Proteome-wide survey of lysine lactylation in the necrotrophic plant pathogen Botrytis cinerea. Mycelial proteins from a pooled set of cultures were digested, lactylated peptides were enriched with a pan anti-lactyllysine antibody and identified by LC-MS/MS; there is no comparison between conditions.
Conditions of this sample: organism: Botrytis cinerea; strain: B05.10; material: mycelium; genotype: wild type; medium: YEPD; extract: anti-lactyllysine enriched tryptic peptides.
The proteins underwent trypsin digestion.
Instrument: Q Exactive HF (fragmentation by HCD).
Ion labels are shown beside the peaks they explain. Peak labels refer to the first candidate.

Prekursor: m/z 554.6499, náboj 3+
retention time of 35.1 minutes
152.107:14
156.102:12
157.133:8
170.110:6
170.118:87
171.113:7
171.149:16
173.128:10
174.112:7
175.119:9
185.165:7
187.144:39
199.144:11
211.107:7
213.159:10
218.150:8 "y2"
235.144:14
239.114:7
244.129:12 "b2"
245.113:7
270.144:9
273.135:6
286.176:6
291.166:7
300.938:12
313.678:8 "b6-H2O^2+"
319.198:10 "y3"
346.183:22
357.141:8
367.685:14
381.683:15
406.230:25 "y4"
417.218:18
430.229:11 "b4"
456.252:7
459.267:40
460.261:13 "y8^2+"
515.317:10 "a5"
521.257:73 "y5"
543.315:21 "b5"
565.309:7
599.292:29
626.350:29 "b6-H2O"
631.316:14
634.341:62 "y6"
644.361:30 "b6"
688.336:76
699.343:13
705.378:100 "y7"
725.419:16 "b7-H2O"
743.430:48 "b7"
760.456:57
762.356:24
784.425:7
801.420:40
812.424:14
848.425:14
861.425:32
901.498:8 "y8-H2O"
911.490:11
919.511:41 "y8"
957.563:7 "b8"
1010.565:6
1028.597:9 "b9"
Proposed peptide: KDSVITVK[+86.0368]ALDSTAK (90%)
Mods: hydroxyisobutyrylation on K8 | Precursor error: +1.9 ppm | Intensity explained: 41% | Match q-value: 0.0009 | Precursor neutral mass: 1660.928 Da | Residues the ladder does not order: K1-D2, S3-V4, A14-K15